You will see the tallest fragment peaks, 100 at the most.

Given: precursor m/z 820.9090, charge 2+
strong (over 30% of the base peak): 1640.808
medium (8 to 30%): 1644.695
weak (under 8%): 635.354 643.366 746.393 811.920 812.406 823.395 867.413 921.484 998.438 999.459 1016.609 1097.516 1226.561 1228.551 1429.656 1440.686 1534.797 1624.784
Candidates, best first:
1. LSK[+86.0368]EVMFTEEDVK, possible, 40%
Precursor neutral mass: 1639.803 Da
Ion assignments:
b5 643.366
precursor-NH3^2+ 812.406
y7 867.413
b7 921.484
y8 998.438
y9 1097.516
y10 1226.561
y11 1440.686
precursor 1640.808

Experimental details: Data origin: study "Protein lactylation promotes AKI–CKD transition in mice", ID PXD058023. Origin (species): Mus musculus. The sample: material: kidney. The peptides result from digestion with trypsin. The experiment used timsTOF Pro as its mass spectrometer. Note that fragments of known charge are reported as if singly charged.